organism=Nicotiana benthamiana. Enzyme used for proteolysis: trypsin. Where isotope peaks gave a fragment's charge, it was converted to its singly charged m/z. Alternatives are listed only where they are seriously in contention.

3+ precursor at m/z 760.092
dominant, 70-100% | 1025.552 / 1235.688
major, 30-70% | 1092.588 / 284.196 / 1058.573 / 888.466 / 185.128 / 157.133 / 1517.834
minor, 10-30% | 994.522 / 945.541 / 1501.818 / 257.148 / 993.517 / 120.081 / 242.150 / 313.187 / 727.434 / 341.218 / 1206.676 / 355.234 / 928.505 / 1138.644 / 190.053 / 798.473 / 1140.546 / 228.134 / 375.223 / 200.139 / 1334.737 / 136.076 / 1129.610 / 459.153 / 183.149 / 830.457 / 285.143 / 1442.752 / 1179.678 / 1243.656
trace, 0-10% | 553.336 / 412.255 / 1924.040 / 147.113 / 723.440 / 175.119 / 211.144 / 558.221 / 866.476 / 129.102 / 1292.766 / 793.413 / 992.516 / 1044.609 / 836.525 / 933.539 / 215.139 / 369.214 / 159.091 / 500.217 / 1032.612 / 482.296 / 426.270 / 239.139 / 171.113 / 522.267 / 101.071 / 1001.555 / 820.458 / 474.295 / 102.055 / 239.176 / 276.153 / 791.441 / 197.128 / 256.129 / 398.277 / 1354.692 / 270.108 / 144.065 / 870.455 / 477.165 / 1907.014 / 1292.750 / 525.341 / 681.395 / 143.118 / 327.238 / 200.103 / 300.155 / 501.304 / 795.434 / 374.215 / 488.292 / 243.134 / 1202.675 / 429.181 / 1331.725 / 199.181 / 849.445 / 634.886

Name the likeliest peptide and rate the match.
ALVAPASLIAQNAGIEGEVVVEK (prob. 0.99)

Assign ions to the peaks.
284.196: b(3); 1058.573: y(10); 888.466: y(8); 185.128: b(2); 157.133: a(2); 242.150: int(AGI); 313.187: int(IAQ); 355.234: b(4); 375.223: y(3); 1129.610: y(11); 1442.752: y(14); 1243.656: y(12); 553.336: int(PASLIA); 1924.040: y(19); 147.113: y(1); 723.440: b(8); 129.102: y(1)-H2O; 836.525: b(9); 369.214: int(PASL); 482.296: int(PASLI); 426.270: int(LIAQ); 101.071: imm Q; 1001.555: y(9); 474.295: y(4); 102.055: imm E; 276.153: y(2); 256.129: int(PAS); 1354.692: y(13)-NH3; 870.455: y(8)-H2O; 1907.014: y(19)-NH3; 327.238: a(4); 300.155: int(GIE)

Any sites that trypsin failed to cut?
No site was missed.